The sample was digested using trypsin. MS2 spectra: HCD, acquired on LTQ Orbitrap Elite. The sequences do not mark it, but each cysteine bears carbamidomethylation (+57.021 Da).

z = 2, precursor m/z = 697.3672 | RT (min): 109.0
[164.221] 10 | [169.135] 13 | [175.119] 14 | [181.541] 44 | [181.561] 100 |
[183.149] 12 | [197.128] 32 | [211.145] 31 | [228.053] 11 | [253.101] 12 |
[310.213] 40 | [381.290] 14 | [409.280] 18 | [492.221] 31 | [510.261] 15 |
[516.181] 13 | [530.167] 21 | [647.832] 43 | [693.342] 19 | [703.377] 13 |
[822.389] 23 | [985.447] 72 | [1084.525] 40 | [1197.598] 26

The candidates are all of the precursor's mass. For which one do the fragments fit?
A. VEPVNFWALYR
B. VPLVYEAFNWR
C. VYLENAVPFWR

The answer is B. b and y ions matched in the spectrum: 2 for A, 10 for B and 2 for C.

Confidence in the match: 0.99
Interpreted peaks:
y7	985.447
y10^2	647.832
y8	1084.525
b3	310.213
b2	197.128
PL internal	211.145
y9	1197.598
y6	822.389
y5	693.342
b4	409.280
y1	175.119
a2	169.135
PL-CO internal	183.149